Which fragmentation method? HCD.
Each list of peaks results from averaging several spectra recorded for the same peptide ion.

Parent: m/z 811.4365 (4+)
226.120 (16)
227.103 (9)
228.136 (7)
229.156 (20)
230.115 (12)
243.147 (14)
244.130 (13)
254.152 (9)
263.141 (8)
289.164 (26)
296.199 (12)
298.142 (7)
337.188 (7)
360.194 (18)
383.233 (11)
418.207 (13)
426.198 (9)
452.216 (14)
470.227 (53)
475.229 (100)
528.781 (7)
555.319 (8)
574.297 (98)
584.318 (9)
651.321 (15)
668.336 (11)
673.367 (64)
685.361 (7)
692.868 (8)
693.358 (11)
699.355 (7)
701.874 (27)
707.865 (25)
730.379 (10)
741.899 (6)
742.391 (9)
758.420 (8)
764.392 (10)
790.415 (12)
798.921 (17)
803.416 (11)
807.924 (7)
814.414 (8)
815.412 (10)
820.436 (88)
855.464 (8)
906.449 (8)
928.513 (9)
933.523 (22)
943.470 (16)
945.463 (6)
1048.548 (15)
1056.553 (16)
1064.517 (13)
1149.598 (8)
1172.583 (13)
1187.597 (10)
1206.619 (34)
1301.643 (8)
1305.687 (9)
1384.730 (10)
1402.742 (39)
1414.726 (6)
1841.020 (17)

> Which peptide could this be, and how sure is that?
NKPEAQFQLMNLLSLLPVGTDIFVVGENR
Match confidence: 0.99
Not ruled out: nothing close

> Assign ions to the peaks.
226.120 = b2-NH3 | 227.103 = int. PE | 228.136 = int. NL | 243.147 = b2 | 254.152 = int. PVG | 289.164 = y2 | 298.142 = int. PEA | 337.188 = y6++ | 418.207 = y3 | 426.198 = int. PEAQ | 452.216 = b4-NH3 | 470.227 = int. PVGTD | 475.229 = y4 | 528.781 = b9++ | 574.297 = y5 | 651.321 = b11++ | 668.336 = b6 | 673.367 = y6 | 692.868 = y13-H2O++ | 693.358 = y13-NH3++ | 699.355 = b12-NH3++ | 701.874 = y13++ | 707.865 = b12++ | 758.420 = y14++ | 798.921 = b14-H2O++ | 803.416 = y7-NH3 | 807.924 = b14++ | 815.412 = b7 | 820.436 = y7 | 855.464 = b15-H2O++ | 933.523 = y8 | 943.470 = b8 | 1048.548 = y9 | 1056.553 = b9 | 1149.598 = y10 | 1187.597 = b10 | 1206.619 = y11 | 1301.643 = b11 | 1305.687 = y12 | 1402.742 = y13 | 1414.726 = b12 | 1841.020 = b16

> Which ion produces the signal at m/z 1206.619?
The ion y11 gives the peak at m/z 1206.619; it corresponds to the last 11 residues (GTDIFVVGENR), charge 1+.

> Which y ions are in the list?
y2, y3, y4, y5, y6, y7, y8, y9, y10, y11, y12, y13 and y14.